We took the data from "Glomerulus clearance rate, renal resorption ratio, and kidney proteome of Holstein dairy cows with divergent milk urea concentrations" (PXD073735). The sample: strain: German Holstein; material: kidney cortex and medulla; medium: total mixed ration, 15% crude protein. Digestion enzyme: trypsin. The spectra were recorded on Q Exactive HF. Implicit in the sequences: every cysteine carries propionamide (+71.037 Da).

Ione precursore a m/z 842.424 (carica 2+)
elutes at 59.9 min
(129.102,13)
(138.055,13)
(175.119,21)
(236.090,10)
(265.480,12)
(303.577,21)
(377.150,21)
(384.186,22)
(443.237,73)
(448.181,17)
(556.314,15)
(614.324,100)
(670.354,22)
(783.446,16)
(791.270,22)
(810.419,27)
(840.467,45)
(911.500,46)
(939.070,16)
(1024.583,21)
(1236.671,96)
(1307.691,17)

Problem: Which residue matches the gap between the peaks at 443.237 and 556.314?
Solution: That is a gap of 113.077, so it matches leucine or isoleucine (L/I) (residue mass 113.084).

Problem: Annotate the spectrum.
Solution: 175.119: y1 +R; 443.237: y5; 556.314: y6 +L; 670.354: y7 +N; 783.446: y8 +L; 840.467: y9 +G; 911.500: y10 +A; 1024.583: y11 +I; 1236.671: y13 +PD; 1307.691: y14 +A; 377.150: b4; 448.181: b5 +A; 384.186: b5-CH4SO

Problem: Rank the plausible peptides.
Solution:
* ATGM[Oxidation]APDIAGLNLPGGGR	99%

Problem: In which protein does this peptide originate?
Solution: Golgi brefeldin A resistant guanine nucleotide exchange factor 1 (GBF1, A0ABI0NXB0), residues 675 to 692.

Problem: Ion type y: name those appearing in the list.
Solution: y1, y5, y6, y7, y8, y9, y10, y11, y13 and y14.